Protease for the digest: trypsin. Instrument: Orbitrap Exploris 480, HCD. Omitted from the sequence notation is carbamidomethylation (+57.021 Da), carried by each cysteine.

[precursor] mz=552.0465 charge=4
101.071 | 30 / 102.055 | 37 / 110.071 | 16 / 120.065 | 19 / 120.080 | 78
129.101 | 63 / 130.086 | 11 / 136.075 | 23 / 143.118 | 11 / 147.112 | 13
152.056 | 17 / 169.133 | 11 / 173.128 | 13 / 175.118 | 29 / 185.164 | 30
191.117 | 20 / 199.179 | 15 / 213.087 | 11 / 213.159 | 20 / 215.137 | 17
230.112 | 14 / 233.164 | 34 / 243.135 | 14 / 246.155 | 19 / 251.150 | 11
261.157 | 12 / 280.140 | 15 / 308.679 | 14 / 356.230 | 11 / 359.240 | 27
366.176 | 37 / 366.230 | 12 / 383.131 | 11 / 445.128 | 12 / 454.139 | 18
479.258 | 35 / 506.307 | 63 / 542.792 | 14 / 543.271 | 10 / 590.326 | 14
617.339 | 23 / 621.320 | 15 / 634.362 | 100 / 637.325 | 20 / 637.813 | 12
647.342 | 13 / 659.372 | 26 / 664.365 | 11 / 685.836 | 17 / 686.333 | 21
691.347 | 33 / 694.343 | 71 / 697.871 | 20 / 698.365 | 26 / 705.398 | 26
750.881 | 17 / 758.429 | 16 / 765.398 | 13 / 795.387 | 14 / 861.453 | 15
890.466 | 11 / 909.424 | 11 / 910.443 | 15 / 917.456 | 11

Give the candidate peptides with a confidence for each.
1. IHDLPDPEKLDNLAQFIAR [very high, 99%]

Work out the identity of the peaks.
ion	m/z
imm Q	101.071
imm E	102.055
imm H	110.071
imm F	120.080
y1+	175.118
internal PD	213.087
internal FI-CO	233.164
y2+	246.155
b2+	251.150
internal FI	261.157
y3+	359.240
b3+	366.176
b4+	479.258
y4+	506.307
y5-NH3+	617.339
y5+	634.362
b11++	637.325
b12-NH3++	685.836
b12-NH3++ 13C	686.333
b6+	691.347
b12++	694.343
y6+	705.398
b13++	750.881

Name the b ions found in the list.
b2, b3, b4, b6, b11, b12 and b13.

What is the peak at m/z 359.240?
At m/z 359.240: y3+, corresponding to the last 3 residues (IAR), charge 1+.

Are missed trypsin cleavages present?
1 found, after K9.